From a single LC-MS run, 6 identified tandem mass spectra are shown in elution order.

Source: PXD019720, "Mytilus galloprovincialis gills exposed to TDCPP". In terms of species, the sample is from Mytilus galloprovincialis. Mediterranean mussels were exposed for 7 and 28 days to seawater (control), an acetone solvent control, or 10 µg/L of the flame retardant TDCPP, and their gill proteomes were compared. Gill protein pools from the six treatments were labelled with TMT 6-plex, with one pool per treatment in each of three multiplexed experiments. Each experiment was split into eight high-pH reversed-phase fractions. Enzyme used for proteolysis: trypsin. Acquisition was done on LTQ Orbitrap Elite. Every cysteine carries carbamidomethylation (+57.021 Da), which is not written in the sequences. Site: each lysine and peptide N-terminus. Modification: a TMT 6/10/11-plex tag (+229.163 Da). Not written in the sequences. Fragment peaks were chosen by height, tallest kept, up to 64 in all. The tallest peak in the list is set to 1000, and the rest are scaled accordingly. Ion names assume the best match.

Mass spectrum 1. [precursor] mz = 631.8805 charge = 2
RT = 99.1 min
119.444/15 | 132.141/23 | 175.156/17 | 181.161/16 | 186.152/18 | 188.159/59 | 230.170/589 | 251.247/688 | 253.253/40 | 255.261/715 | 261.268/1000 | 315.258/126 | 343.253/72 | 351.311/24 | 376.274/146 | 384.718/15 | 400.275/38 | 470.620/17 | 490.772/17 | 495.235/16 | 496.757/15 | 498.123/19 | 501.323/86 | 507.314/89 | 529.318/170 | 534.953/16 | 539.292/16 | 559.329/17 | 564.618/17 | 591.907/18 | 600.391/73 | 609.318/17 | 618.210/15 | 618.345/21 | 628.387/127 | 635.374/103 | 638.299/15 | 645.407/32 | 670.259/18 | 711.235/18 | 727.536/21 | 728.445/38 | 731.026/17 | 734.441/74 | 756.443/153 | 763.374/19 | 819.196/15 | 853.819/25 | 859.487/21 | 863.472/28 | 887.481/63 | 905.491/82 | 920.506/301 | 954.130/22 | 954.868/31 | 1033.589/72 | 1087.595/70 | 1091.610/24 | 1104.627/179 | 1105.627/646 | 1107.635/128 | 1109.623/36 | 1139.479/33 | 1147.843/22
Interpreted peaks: {"y1 +K": 376.274, "y2 +M": 507.314, "y3 +Q": 635.374, "y4 +V": 734.441, "y6 +GE": 920.506, "b1 +I": 343.253, "b2 +G": 400.275, "b3 +E": 529.318, "b4 +V": 628.387, "b5 +Q": 756.443, "b6 +M": 887.481, "y3-NH3": 618.345, "a1": 315.258, "a3": 501.323, "a4": 600.391, "a5": 728.445, "a6": 859.487, "tag ion": 230.170}
Hits:
- IGEVQMK, confident
Bond coverage: 6 of 6
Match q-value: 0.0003
Stretches of unproven order: none

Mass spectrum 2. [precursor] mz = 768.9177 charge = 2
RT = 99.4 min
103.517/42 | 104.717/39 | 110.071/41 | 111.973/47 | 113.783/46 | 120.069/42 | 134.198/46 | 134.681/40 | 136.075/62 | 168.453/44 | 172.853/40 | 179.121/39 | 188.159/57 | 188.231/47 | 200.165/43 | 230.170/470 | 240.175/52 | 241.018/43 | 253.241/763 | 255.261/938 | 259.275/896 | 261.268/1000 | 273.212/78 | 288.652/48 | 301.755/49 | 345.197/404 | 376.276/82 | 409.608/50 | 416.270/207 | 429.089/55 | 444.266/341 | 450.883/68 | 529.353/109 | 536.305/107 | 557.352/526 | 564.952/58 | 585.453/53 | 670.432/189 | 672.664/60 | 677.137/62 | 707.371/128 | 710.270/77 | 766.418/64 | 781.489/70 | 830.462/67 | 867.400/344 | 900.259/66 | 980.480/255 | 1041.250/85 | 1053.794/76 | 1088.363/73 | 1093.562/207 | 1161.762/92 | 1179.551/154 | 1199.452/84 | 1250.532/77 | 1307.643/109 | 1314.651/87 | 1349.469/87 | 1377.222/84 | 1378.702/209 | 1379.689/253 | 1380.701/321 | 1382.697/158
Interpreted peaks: {"y1 +K": 376.276, "y2 +C": 536.305, "y4 +GN": 707.371, "y5 +C": 867.400, "y6 +I": 980.480, "y7 +L": 1093.562, "b1 +D": 345.197, "b2 +V": 444.266, "b3 +L": 557.352, "b4 +I": 670.432, "b5 +C": 830.462, "a2": 416.270, "a3": 529.353, "tag ion": 230.170}
Hits:
- DVLICGNCK, confident
Bond coverage: 7 of 8
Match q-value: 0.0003
Stretches of unproven order: G6-N7

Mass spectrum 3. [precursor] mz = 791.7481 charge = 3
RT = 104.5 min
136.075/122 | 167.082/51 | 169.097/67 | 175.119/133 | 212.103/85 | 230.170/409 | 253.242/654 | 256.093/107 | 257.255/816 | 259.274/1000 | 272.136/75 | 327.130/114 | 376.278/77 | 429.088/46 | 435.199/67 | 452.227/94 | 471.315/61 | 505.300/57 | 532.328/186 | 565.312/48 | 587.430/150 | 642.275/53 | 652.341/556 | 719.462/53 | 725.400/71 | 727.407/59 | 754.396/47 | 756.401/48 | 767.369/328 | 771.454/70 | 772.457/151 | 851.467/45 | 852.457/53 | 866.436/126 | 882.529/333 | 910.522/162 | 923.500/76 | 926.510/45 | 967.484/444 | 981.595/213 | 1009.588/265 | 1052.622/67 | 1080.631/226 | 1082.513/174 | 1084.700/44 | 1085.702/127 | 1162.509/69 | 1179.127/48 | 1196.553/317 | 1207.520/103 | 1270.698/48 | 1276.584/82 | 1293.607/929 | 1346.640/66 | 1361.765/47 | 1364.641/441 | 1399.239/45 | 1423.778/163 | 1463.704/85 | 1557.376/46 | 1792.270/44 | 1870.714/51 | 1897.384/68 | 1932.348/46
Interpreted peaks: {"y1 +R": 175.119, "y3 +YN": 452.227, "y4 +I": 565.312, "y5 +S": 652.341, "y6 +D": 767.369, "y7 +V": 866.436, "y8 +T": 967.484, "y9 +D": 1082.513, "y10 +N": 1196.553, "y11 +P": 1293.607, "y12 +A": 1364.641, "y13 +V": 1463.704, "b1 +K": 587.430, "b3 +CY": 910.522, "b4 +V": 1009.588, "b4++": 505.300, "b5 +A": 1080.631, "b9++": 754.396, "y2-NH3": 272.136, "y3-NH3": 435.199, "y11-NH3": 1276.584, "y12-H2O": 1346.640, "a2": 719.462, "a3": 882.529, "a4": 981.595, "int. AP": 169.097, "int. PN": 212.103, "int. PND": 327.130, "int. PNDTVD": 642.275, "Y immonium": 136.075, "tag ion": 230.170}
Hits:
- KCYVAPNDTVDSIYNR, confident
Bond coverage: 13 of 15
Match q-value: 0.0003
Stretches of unproven order: C2-Y3, Y14-N15

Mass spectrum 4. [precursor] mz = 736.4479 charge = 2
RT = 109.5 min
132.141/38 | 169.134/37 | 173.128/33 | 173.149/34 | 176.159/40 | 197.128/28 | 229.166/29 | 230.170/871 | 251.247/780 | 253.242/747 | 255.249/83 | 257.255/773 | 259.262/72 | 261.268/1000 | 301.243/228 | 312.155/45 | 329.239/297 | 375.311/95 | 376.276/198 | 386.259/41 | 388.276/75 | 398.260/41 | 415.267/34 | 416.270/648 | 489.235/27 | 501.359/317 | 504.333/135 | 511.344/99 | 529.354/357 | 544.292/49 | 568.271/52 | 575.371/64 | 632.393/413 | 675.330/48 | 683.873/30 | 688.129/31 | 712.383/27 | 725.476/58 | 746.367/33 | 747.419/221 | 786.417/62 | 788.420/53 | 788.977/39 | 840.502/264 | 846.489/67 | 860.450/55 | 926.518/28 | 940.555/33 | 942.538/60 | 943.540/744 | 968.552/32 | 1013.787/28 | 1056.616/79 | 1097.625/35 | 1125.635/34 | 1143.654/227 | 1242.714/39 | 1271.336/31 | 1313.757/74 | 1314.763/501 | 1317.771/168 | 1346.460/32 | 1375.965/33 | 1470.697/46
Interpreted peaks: {"y1 +K": 376.276, "y2 +Q": 504.333, "y3 +A": 575.371, "y4 +G": 632.393, "y5 +D": 747.419, "y6 +V": 846.489, "y7 +P": 943.540, "y8 +L": 1056.616, "y9 +S": 1143.654, "b1 +V": 329.239, "b2 +S": 416.270, "b3 +L": 529.354, "b5 +PV": 725.476, "b6 +D": 840.502, "b8 +GA": 968.552, "y7-NH3": 926.518, "y9-H2O": 1125.635, "b2-H2O": 398.260, "b3-H2O": 511.344, "a1": 301.243, "a2": 388.276, "a3": 501.359, "int. PV-CO": 169.134, "int. PV": 197.128, "int. PVD": 312.155, "int. PVDGAQ": 568.271, "tag ion": 230.170}
Hits:
- VSLPVDGAQK, confident
Bond coverage: 9 of 9
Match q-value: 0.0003
Stretches of unproven order: none

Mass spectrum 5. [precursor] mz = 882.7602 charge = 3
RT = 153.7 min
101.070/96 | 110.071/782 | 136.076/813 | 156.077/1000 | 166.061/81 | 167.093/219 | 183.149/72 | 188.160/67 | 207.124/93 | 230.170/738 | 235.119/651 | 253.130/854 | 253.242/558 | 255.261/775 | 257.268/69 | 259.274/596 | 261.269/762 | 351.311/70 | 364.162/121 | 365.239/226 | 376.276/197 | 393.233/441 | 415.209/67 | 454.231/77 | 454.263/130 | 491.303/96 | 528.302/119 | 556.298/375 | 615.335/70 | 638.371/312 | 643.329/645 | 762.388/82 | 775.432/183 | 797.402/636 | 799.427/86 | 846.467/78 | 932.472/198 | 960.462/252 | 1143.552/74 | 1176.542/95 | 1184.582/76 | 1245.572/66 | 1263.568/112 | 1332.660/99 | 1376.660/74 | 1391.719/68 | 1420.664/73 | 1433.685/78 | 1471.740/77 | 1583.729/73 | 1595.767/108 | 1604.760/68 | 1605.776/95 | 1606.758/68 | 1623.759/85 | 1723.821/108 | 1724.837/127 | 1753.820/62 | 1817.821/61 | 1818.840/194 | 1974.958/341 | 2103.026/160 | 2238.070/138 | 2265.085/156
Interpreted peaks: {"y1 +H": 156.077, "y2 +P": 253.130, "b1 +Y": 393.233, "b2 +Y": 556.298, "b3 +S": 643.329, "b5 +PG": 797.402, "b6 +Y": 960.462, "b8 +SE": 1176.542, "b9 +S": 1263.568, "b10 +L": 1376.660, "b12 +LD": 1604.760, "b15 +RVD": 1974.958, "b16 +Q": 2103.026, "y2-H2O": 235.119, "y3-NH3": 364.162, "b9-H2O": 1245.572, "b11-H2O": 1471.740, "a1": 365.239, "a2": 528.302, "a3": 615.335, "a6": 932.472, "Q immonium": 101.070, "H immonium": 110.071, "Y immonium": 136.076, "tag ion": 230.170, "b12 isotope": 1605.776}
Hits:
- YYSPGYSESLLDRVDQYQPH, confident
Bond coverage: 13 of 19
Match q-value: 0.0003
Stretches of unproven order: P4-G5, S7-E8, L11-D12, R13-D15, Y17-Q18

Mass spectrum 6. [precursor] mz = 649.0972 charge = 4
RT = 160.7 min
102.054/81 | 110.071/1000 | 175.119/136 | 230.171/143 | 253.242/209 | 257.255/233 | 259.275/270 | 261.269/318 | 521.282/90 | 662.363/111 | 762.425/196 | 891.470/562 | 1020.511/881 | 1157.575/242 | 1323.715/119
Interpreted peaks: {"y1 +R": 175.119, "y4 +QAF": 521.282, "y6 +LQ": 762.425, "y7 +E": 891.470, "y8 +E": 1020.511, "y9 +H": 1157.575, "b7": 1323.715, "b7++": 662.363, "E immonium": 102.054, "H immonium": 110.071, "tag ion": 230.171}
Hits:
- IKSDYEELHEELQQAFR, probable
Bond coverage: 7 of 16
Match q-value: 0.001
Stretches of unproven order: I1-E7, L12-Q13, Q14-F16